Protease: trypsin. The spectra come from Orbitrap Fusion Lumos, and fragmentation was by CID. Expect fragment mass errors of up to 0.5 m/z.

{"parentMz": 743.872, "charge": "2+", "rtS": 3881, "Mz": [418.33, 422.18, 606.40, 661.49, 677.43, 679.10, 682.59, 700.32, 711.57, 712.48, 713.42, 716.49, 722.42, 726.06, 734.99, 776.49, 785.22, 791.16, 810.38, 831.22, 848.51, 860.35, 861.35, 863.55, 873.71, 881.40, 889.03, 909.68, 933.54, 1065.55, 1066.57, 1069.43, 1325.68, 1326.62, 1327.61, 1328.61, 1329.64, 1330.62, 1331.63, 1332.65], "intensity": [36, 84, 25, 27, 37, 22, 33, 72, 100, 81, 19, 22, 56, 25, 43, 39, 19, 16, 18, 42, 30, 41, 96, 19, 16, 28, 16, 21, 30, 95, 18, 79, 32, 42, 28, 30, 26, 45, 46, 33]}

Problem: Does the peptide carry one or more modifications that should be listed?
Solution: Yes, specifically a TMTpro tag on the N-terminus and carbamidomethylation on C10.

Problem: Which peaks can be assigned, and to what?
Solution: 422.18: y3 +SC(+57.02)R; 810.38: y7; 881.40: y8 +A; 1069.43: y10 +GM; 418.33: b1 +(+304.21)-L; 606.40: b3 +GM; 677.43: b4 +A; 776.49: b5 +V; 863.55: b6 +S; 1065.55: b8 +SD; 734.99: precursor-H2O 2+; 1066.57: b8 isotope

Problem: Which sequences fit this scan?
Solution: (+304.21)-LGMAVSSDSC(+57.02)R
Assignment confidence: very strong